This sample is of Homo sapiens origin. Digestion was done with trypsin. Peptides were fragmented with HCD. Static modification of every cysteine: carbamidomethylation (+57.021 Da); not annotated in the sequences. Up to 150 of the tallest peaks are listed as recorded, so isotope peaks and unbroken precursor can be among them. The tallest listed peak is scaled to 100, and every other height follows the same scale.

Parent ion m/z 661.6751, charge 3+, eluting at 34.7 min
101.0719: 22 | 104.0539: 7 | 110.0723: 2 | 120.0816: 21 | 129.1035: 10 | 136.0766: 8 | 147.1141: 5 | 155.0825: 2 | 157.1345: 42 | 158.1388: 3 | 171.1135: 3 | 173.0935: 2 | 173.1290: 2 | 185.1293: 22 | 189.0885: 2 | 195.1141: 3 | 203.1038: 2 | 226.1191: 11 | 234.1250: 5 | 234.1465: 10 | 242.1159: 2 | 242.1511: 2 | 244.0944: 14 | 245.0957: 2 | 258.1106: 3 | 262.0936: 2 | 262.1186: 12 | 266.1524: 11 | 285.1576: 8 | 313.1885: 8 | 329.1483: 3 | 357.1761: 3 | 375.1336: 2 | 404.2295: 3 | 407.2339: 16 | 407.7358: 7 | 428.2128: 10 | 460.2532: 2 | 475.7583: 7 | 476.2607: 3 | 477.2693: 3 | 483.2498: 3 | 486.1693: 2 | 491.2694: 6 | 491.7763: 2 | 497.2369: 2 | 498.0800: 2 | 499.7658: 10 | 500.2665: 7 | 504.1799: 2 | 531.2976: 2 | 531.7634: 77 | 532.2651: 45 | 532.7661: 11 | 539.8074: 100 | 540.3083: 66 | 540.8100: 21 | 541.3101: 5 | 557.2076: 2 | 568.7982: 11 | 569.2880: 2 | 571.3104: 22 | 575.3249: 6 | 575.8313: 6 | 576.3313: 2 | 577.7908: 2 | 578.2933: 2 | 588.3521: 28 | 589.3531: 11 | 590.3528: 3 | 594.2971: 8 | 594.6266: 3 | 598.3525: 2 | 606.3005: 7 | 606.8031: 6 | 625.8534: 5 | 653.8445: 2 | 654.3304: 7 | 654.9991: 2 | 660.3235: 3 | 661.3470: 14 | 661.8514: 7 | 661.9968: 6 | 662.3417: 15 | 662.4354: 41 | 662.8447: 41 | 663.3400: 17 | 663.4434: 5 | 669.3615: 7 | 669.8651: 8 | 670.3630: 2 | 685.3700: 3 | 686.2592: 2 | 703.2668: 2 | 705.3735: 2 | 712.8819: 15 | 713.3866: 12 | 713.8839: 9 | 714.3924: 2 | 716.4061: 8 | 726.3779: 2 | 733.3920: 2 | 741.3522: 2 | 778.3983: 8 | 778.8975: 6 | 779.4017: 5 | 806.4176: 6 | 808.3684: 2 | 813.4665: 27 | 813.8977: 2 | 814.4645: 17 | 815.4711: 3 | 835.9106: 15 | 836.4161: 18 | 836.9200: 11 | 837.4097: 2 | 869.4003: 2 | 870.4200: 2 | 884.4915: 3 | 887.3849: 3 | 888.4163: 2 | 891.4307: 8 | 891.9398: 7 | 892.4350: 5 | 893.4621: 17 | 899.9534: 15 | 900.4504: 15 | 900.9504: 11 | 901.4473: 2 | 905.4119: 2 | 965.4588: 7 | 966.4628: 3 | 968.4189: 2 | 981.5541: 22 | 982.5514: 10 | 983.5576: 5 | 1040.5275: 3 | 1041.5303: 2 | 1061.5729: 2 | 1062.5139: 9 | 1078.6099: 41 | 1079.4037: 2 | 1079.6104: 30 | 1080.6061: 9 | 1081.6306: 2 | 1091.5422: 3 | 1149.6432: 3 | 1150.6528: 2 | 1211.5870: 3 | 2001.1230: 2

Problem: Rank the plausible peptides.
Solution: ALQDMSSTAPPAPQPSTRK
Conf.: 99%
Alternative assignments: none in contention

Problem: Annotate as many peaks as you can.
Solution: immonium Q 101.0719, immonium M 104.0539, y1-H2O 129.1035, y1 147.1141, internal TA-H2O 155.0825, a2 157.1345, a2 M+1 158.1388, internal TA 173.0935, b2 185.1293, internal ST 189.0885, internal PP 195.1141, internal PQ 226.1191, internal LQ 242.1511, internal QD 244.0944, internal QD M+1 245.0957, internal APP 266.1524, b3 313.1885, internal LQD 357.1761, internal QDM 375.1336, y7++ 407.2339, y7++ M+1 407.7358, b4 428.2128, y9++ 491.2694, y10-NH3++ 531.2976, y10++ 539.8074, y10++ M+1 540.3083, y10++ M+2 540.8100, y10++ M+3 541.3101, y5-NH3 571.3104, y11++ 575.3249, y11++ M+1 575.8313, y11++ M+2 576.3313, internal PAPQPS 578.2933, y5 588.3521, y5 M+1 589.3531, y5 M+2 590.3528, y12++ 625.8534, y13++ 669.3615, y13++ M+1 669.8651, y13++ M+2 670.3630, y14++ 712.8819, y14++ M+1 713.3866, y14++ M+2 713.8839, y6 716.4061, y15++ 778.3983, y15++ M+1 778.8975, y15++ M+2 779.4017, y7 813.4665, y7 M+1 814.4645, y7 M+2 815.4711, y16++ 835.9106, y16++ M+1 836.4161, y16++ M+2 836.9200, y8 884.4915, b9-H2O 887.3849, y17-NH3++ 891.4307, y17-NH3++ M+1 891.9398, y17-NH3++ M+2 892.4350, y17++ 899.9534, y17++ M+1 900.4504, y17++ M+2 900.9504, y17++ M+3 901.4473, b9 905.4119, y9 981.5541, y9 M+1 982.5514, y9 M+2 983.5576, y10-NH3 1061.5729, y10 1078.6099, y10 M+1 1079.6104, y10 M+2 1080.6061, y11 1149.6432, y11 M+1 1150.6528

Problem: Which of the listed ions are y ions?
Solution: y1, y5, y6, y7, y8, y9, y10, y11, y12, y13, y14, y15, y16 and y17.

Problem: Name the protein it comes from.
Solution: Phosphatidylinositol 3,4,5-trisphosphate 5-phosphatase 2 (INPPL1, O15357), residues 285 to 303.

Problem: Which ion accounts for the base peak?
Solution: For m/z 539.8074, the assignment is y10++: the last 10 residues (PPAPQPSTRK), charge 2+.

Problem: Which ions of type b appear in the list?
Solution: b2, b3, b4 and b9.